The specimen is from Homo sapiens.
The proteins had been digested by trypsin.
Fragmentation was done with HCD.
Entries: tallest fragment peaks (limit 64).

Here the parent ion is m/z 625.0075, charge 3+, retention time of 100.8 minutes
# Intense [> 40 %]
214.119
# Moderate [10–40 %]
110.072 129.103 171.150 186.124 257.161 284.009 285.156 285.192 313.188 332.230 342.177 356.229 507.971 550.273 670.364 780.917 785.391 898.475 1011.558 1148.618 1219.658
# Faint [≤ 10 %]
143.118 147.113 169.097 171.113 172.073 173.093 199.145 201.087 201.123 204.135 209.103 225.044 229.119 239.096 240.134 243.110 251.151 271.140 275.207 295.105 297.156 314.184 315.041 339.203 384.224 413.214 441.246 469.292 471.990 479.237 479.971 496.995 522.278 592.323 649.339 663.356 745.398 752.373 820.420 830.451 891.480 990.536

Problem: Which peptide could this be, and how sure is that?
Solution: GGVVAGNVAHILDSNHGKK
ID confidence: 0.99
Alternatives: nothing close

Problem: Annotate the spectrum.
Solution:
110.072: imm. H
129.103: y1-H2O+
143.118: internal VA-CO
147.113: y1+
171.113: internal VA
171.150: internal VV-CO
172.073: internal GN
186.124: a3+
199.145: internal VV
201.123: internal LD-CO
209.103: internal AH
214.119: b3+
229.119: internal LD
243.110: internal AGN
251.151: internal HI
271.140: internal GNV
275.207: y2+
285.156: internal NVA
285.192: a4+
313.188: b4+
332.230: y3+
342.177: internal VAGN
356.229: a5+
384.224: b5+
441.246: b6+
469.292: y4+
670.364: y6+
745.398: y14++
780.917: y15++
785.391: y7+
830.451: y16++
898.475: y8+
1011.558: y9+
1148.618: y10+
1219.658: y11+

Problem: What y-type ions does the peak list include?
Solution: y1, y2, y3, y4, y6, y7, y8, y9, y10, y11, y14, y15 and y16.

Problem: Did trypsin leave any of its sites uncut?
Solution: Yes, 1: after K18.

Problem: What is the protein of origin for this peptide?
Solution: Superkiller complex protein 3 (SKIC3, Q6PGP7), residues 1213 to 1231.